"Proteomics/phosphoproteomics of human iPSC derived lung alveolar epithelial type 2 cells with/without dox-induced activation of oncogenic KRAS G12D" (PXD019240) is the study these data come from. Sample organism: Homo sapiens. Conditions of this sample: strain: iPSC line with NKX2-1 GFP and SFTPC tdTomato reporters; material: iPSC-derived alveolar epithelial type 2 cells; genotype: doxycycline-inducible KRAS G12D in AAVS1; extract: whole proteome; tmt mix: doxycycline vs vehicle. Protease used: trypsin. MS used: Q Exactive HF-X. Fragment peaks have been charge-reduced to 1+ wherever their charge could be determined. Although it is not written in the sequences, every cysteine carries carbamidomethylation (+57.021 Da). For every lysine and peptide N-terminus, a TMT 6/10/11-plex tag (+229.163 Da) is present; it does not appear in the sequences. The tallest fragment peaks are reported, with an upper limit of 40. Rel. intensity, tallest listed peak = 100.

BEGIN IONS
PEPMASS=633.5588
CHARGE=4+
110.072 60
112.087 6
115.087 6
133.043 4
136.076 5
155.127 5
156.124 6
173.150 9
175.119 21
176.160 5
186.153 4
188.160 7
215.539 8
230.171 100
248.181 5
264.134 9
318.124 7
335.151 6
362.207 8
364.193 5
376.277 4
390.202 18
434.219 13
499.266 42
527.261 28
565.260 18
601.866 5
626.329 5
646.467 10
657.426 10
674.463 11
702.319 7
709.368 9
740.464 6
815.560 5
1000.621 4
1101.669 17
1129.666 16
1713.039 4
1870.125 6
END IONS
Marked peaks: 110.07 imm H, 112.09 imm R-NH3, 133.04 imm C(cam), 175.12 y1, 230.17 whole tag, 264.13 b2²⁺, 318.12 y2-NH3, 335.15 y2, 362.21 a1, 364.19 b4²⁺, 390.20 b1, 434.22 y3, 499.27 a2, 527.26 b2, 565.26 y4, 626.33 b3, 702.32 y5, 709.37 b4-H2O
Likeliest peptide: CHVTIEKDGGCNHMVCR (firm, 99%)
Mods: only the fixed ones | Formula: C97[13C]8H173N31[15N]2O31S4 | Error: -0.2 ppm | Matched intensity: 70% | Cleavages seen: 9 of 16 | Protein match: E3 ubiquitin-protein ligase ARIH1 (ARIH1, Q9Y4X5) | Position in protein: 347-363 | Observed mass: 2530.206 Da